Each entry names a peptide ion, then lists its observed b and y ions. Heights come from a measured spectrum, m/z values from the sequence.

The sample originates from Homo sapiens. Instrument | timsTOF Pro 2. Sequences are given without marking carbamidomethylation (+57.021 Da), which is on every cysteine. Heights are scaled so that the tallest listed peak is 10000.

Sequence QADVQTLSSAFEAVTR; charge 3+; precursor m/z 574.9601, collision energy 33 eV
375.235 = 3318 = y3
414.198 = 2932 = b4
446.272 = 3147 = y4
542.257 = 4182 = b5
575.315 = 3794 = y5
643.305 = 3621 = b6
722.383 = 10000 = y6
756.389 = 3835 = b7
793.420 = 3232 = y7
880.452 = 3276 = y8
967.484 = 2888 = y9
1001.490 = 1681 = b10
1080.568 = 3147 = y10
1181.616 = 2585 = y11

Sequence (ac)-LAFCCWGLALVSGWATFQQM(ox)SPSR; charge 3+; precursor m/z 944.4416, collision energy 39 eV
593.271 = 5298 = y5
677.814 = 8291 = y11^2
721.330 = 7266 = y6
849.388 = 6924 = y7
855.917 = 5298 = y15^2
891.436 = 10000 = y16^2
1121.491 = 4529 = b9
1168.542 = 5898 = y10

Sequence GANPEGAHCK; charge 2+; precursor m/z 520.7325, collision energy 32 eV
243.109 = 10000 = b3
307.143 = 5508 = y2
469.204 = 4495 = b5
701.304 = 6265 = y6
798.356 = 7529 = y7

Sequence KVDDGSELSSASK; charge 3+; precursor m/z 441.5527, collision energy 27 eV
234.145 = 4006 = y2
305.182 = 2167 = y3
343.198 = 1781 = b3
392.214 = 3650 = y4
433.217 = 1661 = y9^2
458.225 = 2966 = b4
479.246 = 10000 = y5
515.246 = 2791 = b5
548.244 = 534 = y11^2
592.330 = 7861 = y6
602.278 = 3828 = b6
721.373 = 3501 = y7
731.321 = 6440 = b7
808.405 = 594 = y8
844.405 = 1929 = b8
931.437 = 3323 = b9
980.453 = 1395 = y10

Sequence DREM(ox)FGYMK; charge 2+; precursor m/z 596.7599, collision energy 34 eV
548.213 = 4424 = b4
695.282 = 5752 = b5
752.303 = 10000 = b6
915.367 = 2566 = b7
1046.407 = 2035 = b8

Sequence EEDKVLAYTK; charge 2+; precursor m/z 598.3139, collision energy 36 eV
248.160 = 9814 = y2
411.224 = 3831 = y3
482.261 = 4111 = y4
595.345 = 5981 = y5
601.283 = 10000 = b5
694.413 = 5049 = y6
785.404 = 5049 = b7
822.508 = 6543 = y7
937.535 = 4580 = y8
948.467 = 3552 = b8

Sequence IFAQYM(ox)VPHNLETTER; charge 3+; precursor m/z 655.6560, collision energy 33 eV
261.160 = 7485 = b2
304.162 = 5376 = y2
405.209 = 3743 = y3
460.255 = 5508 = b4
500.246 = 1497 = y8^2
506.257 = 4695 = y4
548.773 = 6733 = y9^2
598.307 = 5713 = y10^2
635.299 = 5308 = y5
671.825 = 9048 = y11^2
748.384 = 3062 = y6
753.356 = 6665 = y12^2
770.354 = 3877 = b6
817.386 = 3538 = y13^2
852.904 = 10000 = y14^2
862.427 = 6123 = y7
926.438 = 5376 = y15^2
999.485 = 3877 = y8
1096.538 = 4761 = y9
1195.607 = 1700 = y10
1342.642 = 2925 = y11

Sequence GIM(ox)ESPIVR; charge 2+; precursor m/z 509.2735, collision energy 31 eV
387.271 = 870 = y3
484.324 = 8784 = y4
571.356 = 10000 = y5
700.399 = 4783 = y6
744.360 = 5220 = b7
847.434 = 7827 = y7

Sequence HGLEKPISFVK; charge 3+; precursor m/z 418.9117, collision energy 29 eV
246.181 = 3101 = y2
308.172 = 3999 = b3
331.685 = 5449 = b6^2
345.713 = 4250 = y6^2
393.250 = 4851 = y3
437.214 = 3950 = b4
480.282 = 6099 = y4
565.309 = 10000 = b5
593.366 = 7451 = y5
690.419 = 5151 = y6
775.446 = 1851 = b7
818.513 = 1050 = y7

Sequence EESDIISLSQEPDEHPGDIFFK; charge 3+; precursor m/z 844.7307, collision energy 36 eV
259.092 = 5386 = b2
294.181 = 4614 = y2
346.124 = 5205 = b3
441.250 = 2603 = y3
461.151 = 5859 = b4
545.272 = 3491 = y9^2
574.235 = 2839 = b5
651.312 = 5269 = y11^2
687.320 = 4260 = b6
715.833 = 3787 = y12^2
774.352 = 5146 = b7
779.862 = 5737 = y13^2
823.378 = 5679 = y14^2
823.435 = 2485 = y7
879.920 = 3906 = y15^2
887.436 = 2722 = b8
923.436 = 5859 = y16^2
960.494 = 3372 = y8
974.468 = 2130 = b9
979.978 = 10000 = y17^2
1046.471 = 9292 = b19^2
1094.034 = 4202 = y19^2
1137.550 = 4614 = y20^2
1204.563 = 3669 = y10
1231.569 = 3491 = b11
1301.616 = 769 = y11

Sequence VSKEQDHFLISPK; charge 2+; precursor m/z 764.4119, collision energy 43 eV
244.166 = 4792 = y2
315.203 = 4497 = b3
331.198 = 5088 = y3
444.245 = 10000 = b4
444.282 = 1775 = y4
557.366 = 5269 = y5
572.304 = 3491 = b5
687.331 = 4438 = b6
704.434 = 7871 = y6
824.390 = 1835 = b7
841.493 = 4851 = y7
956.520 = 2012 = y8
971.458 = 2307 = b8
1084.542 = 3787 = b9
1084.579 = 3076 = y9
1197.626 = 4556 = b10
1213.621 = 1538 = y10
1284.658 = 3076 = b11